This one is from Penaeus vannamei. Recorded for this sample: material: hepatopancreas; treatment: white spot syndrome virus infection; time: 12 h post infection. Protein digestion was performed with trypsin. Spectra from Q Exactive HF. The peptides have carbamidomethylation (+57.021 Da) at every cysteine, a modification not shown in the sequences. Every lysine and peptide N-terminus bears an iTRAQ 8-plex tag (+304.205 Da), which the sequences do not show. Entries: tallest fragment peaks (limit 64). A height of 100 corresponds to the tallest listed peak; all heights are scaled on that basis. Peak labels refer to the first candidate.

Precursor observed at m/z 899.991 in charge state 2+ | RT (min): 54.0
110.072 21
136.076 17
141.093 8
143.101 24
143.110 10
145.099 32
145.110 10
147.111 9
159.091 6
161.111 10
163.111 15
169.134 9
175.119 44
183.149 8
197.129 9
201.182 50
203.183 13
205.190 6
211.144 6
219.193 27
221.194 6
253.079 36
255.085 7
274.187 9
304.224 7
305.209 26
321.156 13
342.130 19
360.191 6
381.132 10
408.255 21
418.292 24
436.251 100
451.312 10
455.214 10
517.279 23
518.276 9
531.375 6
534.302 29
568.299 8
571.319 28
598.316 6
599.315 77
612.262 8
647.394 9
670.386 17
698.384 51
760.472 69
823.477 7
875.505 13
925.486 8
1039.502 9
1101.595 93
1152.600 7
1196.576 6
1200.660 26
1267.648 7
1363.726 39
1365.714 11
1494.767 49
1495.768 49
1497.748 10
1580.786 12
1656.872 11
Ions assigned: b1 = 436.251; y9 = 1101.595; b2 = 599.315; y6 = 760.472; b3 = 698.384; y1 = 175.119; y11 = 1363.726; y4 = 534.302; a2 = 571.319; y10 = 1200.660; y4-17 = 517.279; a1 = 408.255; int PED = 342.130; a3 = 670.386; imm. Y = 136.076; y2-17 = 321.156; y7 = 875.505; int PEDL = 455.214; int VP-28 = 169.134; y5 = 647.394; int VP = 197.129; b6 = 1039.502; int LP-28 = 183.149; int PEDLL = 568.299; b7 = 1152.600; int LP = 211.144; int YVP = 360.191
Best hit: MYVPEDLLPVYR
Est. probability: 99%
Alternatives: -
Mods: only the fixed ones | Elemental formula: C77[13C]7H131N18[15N]O22S | Calculated mass: 1797.9642 Da | Matched intensity: 57% | Observed mass: 1797.967 Da | Residues the ladder does not order: P4-E5, P9-Y11